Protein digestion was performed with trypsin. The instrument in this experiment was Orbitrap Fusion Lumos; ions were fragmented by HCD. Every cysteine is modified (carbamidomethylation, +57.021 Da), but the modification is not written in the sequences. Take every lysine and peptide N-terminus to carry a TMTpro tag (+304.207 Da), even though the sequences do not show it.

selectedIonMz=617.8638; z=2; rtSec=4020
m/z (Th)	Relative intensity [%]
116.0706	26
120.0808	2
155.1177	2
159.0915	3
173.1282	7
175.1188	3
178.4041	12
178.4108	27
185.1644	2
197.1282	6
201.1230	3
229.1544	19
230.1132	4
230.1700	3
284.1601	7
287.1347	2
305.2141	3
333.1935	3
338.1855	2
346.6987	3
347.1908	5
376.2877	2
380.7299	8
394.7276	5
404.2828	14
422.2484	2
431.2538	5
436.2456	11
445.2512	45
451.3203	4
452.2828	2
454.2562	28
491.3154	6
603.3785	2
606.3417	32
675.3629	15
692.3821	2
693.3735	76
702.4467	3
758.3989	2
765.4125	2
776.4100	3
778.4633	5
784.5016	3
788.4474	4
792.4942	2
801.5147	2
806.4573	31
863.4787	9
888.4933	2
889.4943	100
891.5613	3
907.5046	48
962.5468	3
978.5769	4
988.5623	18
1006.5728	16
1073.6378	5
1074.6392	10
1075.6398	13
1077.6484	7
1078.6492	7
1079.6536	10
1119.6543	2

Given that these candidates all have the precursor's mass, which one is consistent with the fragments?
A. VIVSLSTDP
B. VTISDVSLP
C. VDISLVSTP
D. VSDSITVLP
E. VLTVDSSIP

Option D, VSDSITVLP.

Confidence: confident, 99%
Fragment annotation:
- 116.0706: y1
- 173.1282: int(SI-CO)
- 201.1230: int(SI)
- 229.1544: y2
- 305.2141: intact tag
- 376.2877: a1
- 404.2828: b1
- 491.3154: b2
- 606.3417: b3
- 675.3629: b4-H2O
- 693.3735: b4
- 778.4633: a5
- 788.4474: b5-H2O
- 806.4573: b5
- 889.4943: b6-H2O
- 907.5046: b6
- 978.5769: a7
- 988.5623: b7-H2O
- 1006.5728: b7
- 1119.6543: b8